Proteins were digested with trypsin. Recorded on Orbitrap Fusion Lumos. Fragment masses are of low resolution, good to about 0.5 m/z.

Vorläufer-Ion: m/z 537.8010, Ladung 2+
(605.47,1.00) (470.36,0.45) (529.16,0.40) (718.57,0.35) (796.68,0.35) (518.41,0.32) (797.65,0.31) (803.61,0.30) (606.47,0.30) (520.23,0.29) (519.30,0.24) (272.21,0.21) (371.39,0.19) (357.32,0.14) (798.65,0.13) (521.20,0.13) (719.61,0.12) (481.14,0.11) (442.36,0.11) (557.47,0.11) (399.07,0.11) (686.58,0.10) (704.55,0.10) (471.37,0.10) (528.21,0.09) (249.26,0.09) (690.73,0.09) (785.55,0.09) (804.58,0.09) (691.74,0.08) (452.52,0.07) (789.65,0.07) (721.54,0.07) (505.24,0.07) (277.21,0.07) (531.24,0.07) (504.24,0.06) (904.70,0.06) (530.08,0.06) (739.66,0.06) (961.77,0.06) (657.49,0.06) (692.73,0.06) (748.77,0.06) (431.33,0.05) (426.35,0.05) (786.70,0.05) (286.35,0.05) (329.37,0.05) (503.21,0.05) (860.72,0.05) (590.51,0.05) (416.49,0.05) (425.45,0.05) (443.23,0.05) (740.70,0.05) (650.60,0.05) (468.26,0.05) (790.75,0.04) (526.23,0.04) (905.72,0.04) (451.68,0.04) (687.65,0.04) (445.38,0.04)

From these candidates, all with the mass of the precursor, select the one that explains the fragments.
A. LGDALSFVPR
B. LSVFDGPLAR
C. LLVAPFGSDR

It's A: LGDALSFVPR. Matching b and y ions: 16 for A, 2 for B and 3 for C.

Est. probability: 0.99
Fragment annotation: y2 272.21, b3 286.35, a4 329.37, b4 357.32, y3 371.39, a5 442.36, b5 470.36, b5 isotope 471.37, y4 518.41, p-H2O++ 529.16, b6 557.47, y5 605.47, y5 isotope 606.47, b7-H2O 686.58, b7-H2O isotope 687.65, b7 704.55, y6 718.57, y6 isotope 719.61, b8-H2O 785.55, b8-H2O isotope 786.70, y7 789.65, y7 isotope 790.75, b8 803.61, b8 isotope 804.58, y8 904.70, y8 isotope 905.72, y9 961.77